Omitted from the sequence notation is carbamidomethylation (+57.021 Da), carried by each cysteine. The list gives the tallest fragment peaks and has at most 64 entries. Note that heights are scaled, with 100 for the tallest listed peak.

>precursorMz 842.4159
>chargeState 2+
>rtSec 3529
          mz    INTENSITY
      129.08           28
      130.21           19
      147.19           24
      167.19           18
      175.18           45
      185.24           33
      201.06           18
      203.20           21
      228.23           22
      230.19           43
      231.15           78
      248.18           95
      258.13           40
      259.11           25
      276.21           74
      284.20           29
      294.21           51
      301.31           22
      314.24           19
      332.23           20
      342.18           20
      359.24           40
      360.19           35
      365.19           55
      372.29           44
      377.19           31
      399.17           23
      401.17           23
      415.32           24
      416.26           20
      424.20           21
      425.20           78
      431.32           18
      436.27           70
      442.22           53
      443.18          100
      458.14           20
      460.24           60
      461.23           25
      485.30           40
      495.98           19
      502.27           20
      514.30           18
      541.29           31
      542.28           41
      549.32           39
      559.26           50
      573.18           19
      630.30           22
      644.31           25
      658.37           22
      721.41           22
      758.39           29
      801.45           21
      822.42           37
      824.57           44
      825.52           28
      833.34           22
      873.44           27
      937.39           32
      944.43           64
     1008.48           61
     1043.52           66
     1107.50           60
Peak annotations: 147.19: y1, 294.21: y2, 365.19: y3, 436.27: y4, 549.32: y5, 721.41: y7, 822.42: y8, 937.39: y9, 1008.48: y10, 1107.50: y11, 276.21: b2, 377.19: b3, 129.08: y1-H2O, 258.13: b2-H2O, 359.24: b3-H2O, 460.24: b4-H2O, 559.26: b5-H2O, 658.37: b6-H2O, 248.18: a2, 833.34: p-H2O^2+
Candidates, best first:
1. QFTTVVADTGDIAAM[+15.9949]K 99%
Mods: oxidation on M15 | Chemical formula: C72H118N18O26S | Mass error: -0.8 ppm | Backbone bonds with an ion: 12 of 15 | Observed mass: 1682.817 Da

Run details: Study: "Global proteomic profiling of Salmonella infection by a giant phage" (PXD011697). This one is from Salmonella phage SPN3US. Recorded for this sample: material: cells; medium: M9CA medium with glucose. Digestion protease: trypsin. The peptides were measured on Orbitrap Fusion Lumos. Fragment m/z values are accurate only to about 0.5.